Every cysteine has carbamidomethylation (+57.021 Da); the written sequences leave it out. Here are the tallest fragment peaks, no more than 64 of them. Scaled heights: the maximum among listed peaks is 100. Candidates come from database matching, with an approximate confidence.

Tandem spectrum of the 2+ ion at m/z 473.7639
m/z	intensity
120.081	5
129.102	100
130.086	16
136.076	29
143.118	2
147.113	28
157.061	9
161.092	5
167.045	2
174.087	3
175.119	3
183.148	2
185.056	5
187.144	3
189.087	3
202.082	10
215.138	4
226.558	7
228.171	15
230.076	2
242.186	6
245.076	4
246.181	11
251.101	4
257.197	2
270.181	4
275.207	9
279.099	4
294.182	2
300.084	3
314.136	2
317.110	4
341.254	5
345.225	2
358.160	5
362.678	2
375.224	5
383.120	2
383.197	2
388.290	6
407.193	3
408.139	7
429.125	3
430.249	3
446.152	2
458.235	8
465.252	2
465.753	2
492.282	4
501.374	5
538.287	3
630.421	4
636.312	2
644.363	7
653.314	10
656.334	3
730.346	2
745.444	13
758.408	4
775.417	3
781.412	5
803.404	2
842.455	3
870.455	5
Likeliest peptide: SNDEILKK (0.99)
Monoisotopic mass: 945.5131 Da
Error: +0.1 ppm
Backbone bonds with an ion: 7 of 7
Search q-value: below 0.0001
Organism: Fervidobacterium pennivorans
Observed mass: 945.513 Da
Peak assignments: 129.102 -> y1-H2O+, 130.086 -> y1-NH3+, 147.113 -> y1+, 174.087 -> a2+, 185.056 -> b2-NH3+, 202.082 -> b2+, 257.197 -> y2-H2O+, 275.207 -> y2+, 300.084 -> b3-NH3+, 317.110 -> b3+, 358.160 -> DEI internal, 388.290 -> y3+, 429.125 -> b4-NH3+, 430.249 -> y7++, 446.152 -> b4+, 465.252 -> parent-NH3++, 501.374 -> y4+, 630.421 -> y5+, 745.444 -> y6+, 842.455 -> y7-NH3+

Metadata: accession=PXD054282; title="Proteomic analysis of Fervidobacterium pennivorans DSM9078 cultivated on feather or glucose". Organism of origin: Fervidobacterium pennivorans DSM 9078. Sample conditions: strain: DSM 9078; genome: CP003260. Proteins were proteolysed with trypsin. Analysis was carried out on Orbitrap Exploris 480.